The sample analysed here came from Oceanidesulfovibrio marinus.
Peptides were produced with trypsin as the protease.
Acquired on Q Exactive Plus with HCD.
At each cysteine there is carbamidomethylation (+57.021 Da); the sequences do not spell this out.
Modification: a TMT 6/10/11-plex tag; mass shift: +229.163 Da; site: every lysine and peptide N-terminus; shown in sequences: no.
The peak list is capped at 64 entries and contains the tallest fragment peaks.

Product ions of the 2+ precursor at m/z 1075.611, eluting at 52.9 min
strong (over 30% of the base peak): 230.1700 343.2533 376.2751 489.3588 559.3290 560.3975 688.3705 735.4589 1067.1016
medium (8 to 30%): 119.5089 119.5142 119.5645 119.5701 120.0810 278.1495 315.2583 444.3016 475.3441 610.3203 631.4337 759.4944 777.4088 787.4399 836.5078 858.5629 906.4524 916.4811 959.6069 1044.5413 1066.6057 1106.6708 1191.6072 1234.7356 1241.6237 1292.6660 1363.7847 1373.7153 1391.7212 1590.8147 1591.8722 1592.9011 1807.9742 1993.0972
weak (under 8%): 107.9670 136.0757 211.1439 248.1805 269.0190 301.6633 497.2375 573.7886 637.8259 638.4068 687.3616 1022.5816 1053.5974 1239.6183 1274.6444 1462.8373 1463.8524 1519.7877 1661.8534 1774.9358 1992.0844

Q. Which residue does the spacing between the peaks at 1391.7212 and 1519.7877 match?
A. Between the peaks lies a gap of 128.0665, matching glutamine (Q), for which the residue mass is 128.0586.

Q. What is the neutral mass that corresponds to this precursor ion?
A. In daltons, 2149.207, from (m/z − 1.00728) × 2.

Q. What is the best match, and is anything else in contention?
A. ITDEVEQFTVQAALK (99%)

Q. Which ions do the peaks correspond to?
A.
ion	m/z
imm F	120.08
intact tag	230.17
a1	315.26
b1	343.25
y1	376.28
b2	444.30
y2	489.36
b3	559.33
y3	560.40
y4	631.43
b4	688.37
y5	759.49
b5	787.44
y6	858.56
b6	916.48
y7	959.61
b7	1044.54
parent-H2O^2+	1066.61
parent-NH3^2+	1067.10
y8	1106.67
b8	1191.61
y9	1234.74
b9-H2O	1274.64
b9	1292.67
y10	1363.78
b10-H2O	1373.72
b10	1391.72
y11	1462.84
y11 M+1	1463.85
b11	1519.79
b12	1590.81
y12	1591.87
b13	1661.85
b14	1774.94
y14	1807.97